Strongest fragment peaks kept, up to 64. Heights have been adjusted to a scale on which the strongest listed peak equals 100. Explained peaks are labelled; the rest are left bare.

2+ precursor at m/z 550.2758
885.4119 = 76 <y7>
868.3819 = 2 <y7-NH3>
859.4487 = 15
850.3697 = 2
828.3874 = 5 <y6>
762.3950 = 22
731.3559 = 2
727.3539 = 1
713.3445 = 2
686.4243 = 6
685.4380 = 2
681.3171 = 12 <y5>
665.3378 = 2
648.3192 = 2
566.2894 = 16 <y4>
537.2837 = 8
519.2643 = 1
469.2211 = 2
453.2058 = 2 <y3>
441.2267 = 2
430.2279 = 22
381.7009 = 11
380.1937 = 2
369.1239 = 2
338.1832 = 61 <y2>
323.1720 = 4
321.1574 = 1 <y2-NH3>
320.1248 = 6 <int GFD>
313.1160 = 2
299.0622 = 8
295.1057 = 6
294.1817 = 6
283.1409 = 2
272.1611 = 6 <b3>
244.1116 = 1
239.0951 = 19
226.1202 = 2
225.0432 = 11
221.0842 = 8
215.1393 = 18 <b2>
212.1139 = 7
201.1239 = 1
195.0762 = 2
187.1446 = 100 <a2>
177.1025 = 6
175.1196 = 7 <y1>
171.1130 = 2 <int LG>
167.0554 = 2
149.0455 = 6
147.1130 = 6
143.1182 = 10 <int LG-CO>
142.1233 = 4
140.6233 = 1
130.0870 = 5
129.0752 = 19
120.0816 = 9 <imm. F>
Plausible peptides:
1. TLGFDIDYR - 99%
PTMs: none; Monoisotopic mass: 1098.5346 Da; Mass error: +2.2 ppm; Matched intensity: 58%; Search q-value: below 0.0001; Source protein: NYN domain-containing protein (BruAb1_0666, Q57E93); Protein positions: 23-31; Organism: Brucella abortus

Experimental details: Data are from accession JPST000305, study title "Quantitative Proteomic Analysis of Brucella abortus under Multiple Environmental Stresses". This one is from Brucella abortus. Experimental condition: strain: 104-M; material: cells. Proteins were subjected to digestion with trypsin. Spectra were acquired on Q Exactive.